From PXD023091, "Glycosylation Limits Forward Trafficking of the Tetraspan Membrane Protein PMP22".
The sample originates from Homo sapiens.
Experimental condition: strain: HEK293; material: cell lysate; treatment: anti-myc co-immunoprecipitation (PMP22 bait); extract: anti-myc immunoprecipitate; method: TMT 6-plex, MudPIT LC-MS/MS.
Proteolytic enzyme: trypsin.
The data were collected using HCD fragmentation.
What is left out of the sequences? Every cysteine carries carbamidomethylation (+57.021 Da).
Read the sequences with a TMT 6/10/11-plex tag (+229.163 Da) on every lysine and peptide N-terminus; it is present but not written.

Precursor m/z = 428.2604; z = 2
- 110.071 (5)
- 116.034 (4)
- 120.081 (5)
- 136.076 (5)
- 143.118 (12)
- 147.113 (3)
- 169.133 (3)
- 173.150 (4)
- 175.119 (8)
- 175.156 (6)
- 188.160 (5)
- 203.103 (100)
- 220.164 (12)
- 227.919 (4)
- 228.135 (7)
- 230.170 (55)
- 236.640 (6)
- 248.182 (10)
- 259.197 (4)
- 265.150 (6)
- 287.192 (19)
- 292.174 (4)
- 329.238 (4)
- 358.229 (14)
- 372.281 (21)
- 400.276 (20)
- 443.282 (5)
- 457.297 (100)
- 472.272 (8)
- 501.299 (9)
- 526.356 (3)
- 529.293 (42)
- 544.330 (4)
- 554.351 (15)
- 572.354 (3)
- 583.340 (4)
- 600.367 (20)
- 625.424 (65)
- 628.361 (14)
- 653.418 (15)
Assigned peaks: y2 = 203.10; intact tag = 230.17; a1 = 259.20; b1 = 287.19; a2 = 372.28; b2 = 400.28; b3 = 457.30; a4 = 526.36; b4 = 554.35; a5 = 625.42; b5 = 653.42
Proposed peptides:
1. GLGPVPS (confidence 90%)
Mass error: -0.2 ppm
Source protein: Protein scribble homolog (SCRIB, Q14160)
Location: 1649-1655
Order not shown by the fragments: P6-S7